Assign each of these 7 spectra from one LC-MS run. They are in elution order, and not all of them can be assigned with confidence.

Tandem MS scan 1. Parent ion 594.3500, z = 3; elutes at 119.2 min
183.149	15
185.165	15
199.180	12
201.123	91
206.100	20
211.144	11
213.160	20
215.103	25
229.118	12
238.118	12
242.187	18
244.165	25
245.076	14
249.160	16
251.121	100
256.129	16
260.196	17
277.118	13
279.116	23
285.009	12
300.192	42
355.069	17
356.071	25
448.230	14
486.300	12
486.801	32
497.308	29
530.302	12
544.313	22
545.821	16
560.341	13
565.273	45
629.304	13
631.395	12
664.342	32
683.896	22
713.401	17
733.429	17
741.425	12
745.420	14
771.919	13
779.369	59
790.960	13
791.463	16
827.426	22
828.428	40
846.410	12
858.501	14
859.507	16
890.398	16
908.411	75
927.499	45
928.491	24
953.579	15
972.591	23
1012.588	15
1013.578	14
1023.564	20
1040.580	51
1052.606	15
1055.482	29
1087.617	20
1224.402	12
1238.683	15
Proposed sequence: SLVLYHQSLKPASIKP
Probability correct: 90%
Monoisotopic mass: 1780.0247 Da; Bonds covered: 5 of 15; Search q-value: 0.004
Fragment annotation:
b2: 201.12
y2: 244.17
y5-H2O²⁺: 249.16
b3: 300.19
y5-H2O: 497.31
b6: 713.40
y13²⁺: 741.43
y14²⁺: 790.96
y14²⁺ isotope: 791.46
b8: 928.49
b9-H2O: 1023.56
Further peaks fit a co-eluting peptide: MFEDVFNER (2+), giving b2 279.12, y4 565.27, y5 664.34, y6 779.37, y7 908.41, y8 1055.48

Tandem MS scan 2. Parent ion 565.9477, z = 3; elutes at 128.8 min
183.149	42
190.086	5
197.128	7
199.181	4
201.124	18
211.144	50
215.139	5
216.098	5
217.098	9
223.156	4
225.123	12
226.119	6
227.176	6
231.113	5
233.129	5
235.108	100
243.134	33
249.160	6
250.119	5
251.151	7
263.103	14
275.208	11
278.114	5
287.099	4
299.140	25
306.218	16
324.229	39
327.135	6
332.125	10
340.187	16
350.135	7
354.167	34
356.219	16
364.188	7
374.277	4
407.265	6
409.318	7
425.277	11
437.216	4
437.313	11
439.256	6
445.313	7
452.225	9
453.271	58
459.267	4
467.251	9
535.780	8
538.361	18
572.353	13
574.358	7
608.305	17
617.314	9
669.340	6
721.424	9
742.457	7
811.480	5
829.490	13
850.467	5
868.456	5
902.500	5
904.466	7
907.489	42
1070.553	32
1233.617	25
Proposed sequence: DFSIYYGEFEAVKK
Probability correct: 99%
Monoisotopic mass: 1694.8192 Da; Bonds covered: 11 of 13; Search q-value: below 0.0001
Fragment annotation:
a2: 235.11
b2: 263.10
y2: 275.21
b3-H2O: 332.13
b3: 350.14
internal SIY: 364.19
y3: 374.28
y4: 445.31
y9²⁺: 535.78
y5: 574.36
y10-H2O²⁺: 608.31
y10²⁺: 617.31
y6: 721.42
y7: 850.47
y8: 907.49
y9: 1070.55
y10: 1233.62

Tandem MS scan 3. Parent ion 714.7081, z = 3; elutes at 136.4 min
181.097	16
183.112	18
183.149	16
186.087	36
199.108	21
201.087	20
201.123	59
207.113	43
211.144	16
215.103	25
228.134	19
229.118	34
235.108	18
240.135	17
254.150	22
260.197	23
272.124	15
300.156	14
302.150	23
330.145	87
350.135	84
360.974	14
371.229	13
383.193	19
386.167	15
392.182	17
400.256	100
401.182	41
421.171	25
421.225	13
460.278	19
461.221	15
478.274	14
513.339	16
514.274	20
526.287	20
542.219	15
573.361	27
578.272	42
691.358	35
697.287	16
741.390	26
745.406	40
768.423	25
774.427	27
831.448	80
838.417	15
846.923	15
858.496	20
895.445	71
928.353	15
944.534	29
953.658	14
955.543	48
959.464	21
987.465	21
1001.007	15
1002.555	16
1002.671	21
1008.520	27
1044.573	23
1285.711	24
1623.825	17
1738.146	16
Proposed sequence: IDYINTHGTATPLGDLAEIK
Probability correct: 90%
Monoisotopic mass: 2141.1004 Da; Bonds covered: 9 of 19; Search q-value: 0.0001
Fragment annotation:
a2: 201.12
b2: 229.12
y2: 260.20
y3-H2O: 371.23
b3: 392.18
y4: 460.28
y9²⁺: 478.27
y5: 573.36
y7: 745.41
y8: 858.50
y9: 955.54
y13: 1285.71
Further peaks fit a co-eluting peptide: AYDALGFLGM[Oxidation]AQR (2+), giving b2 235.11, b3 350.14, b4 421.17, y5 578.27, y6 691.36, y8 895.45

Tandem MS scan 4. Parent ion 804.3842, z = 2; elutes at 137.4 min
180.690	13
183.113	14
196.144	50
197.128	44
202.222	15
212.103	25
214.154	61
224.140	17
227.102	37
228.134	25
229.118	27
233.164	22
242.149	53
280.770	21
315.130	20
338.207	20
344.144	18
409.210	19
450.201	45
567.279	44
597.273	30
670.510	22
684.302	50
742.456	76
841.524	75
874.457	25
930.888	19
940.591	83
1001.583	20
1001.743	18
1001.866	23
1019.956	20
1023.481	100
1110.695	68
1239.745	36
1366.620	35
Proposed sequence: QLLDDPELSFGMDK
Probability correct: 90%
Monoisotopic mass: 1606.7549 Da; Bonds covered: 5 of 13; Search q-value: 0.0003
Fragment annotation:
a2: 214.15
b2-H2O: 224.14
b2: 242.15
b3-NH3: 338.21
internal LDD: 344.14
y4: 450.20
b5-H2O: 567.28
y5: 597.27
y6: 684.30
y9: 1023.48
y12: 1366.62

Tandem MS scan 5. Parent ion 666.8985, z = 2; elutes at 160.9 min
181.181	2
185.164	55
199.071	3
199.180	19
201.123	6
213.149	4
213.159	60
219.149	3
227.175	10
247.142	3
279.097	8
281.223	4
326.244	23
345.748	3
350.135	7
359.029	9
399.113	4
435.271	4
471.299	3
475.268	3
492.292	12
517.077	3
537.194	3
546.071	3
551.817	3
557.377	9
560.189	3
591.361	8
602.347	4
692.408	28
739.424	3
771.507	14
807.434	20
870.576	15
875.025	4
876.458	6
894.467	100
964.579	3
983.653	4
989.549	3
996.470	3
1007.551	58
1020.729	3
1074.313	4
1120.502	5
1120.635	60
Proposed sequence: LVLLSDTVGFIR
Probability correct: 99%
Monoisotopic mass: 1331.7813 Da; Bonds covered: 8 of 11; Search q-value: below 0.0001
Fragment annotation:
a2: 185.16
internal LL-CO: 199.18
internal LS: 201.12
b2: 213.16
internal LL: 227.18
b3: 326.24
y3: 435.27
y4-NH3: 475.27
y4: 492.29
y10-H2O²⁺: 551.82
y5: 591.36
y6: 692.41
y7: 807.43
y8-H2O: 876.46
y8: 894.47
y9-H2O: 989.55
y9: 1007.55
y10: 1120.64

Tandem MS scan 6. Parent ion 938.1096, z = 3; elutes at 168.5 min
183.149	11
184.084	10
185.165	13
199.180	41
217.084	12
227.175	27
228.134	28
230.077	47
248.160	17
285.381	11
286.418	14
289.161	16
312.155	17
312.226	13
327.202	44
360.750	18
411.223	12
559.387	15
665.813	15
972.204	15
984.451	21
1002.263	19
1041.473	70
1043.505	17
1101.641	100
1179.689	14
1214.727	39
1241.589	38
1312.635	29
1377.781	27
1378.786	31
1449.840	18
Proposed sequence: DNIDEPFATGNVNLASIGGQFTFDNR
Probability correct: 60%
Fragment annotation:
internal IGG: 228.13
b2: 230.08
y2: 289.16
y8: 984.45
y9: 1041.47
y11: 1241.59
y12: 1312.64
Further peaks fit a co-eluting peptide: VVQVAYLPTFGNVVIVR (2+), giving b3 327.20, y10 1101.64, y11 1214.73, y12 1377.78

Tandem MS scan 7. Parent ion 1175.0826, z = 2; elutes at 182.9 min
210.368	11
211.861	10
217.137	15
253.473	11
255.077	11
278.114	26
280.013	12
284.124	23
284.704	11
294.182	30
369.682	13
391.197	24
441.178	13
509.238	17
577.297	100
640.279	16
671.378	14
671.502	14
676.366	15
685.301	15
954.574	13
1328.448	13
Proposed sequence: MLYNYIWIGGLAYDVPADFK
Probability correct: 60%
Fragment annotation:
a2: 217.14
internal YN: 278.11
internal PAD: 284.12
y2: 294.18
y3-H2O: 391.20
internal YNY: 441.18
y5: 577.30
y6: 676.37
b5: 685.30

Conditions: Organism(s): Chlorobaculum tepidum TLS. Sample conditions: material: whole cell lysate; time: 40 hours post incubation. Cleavage enzyme: trypsin. For these spectra the fragmentation method was HCD.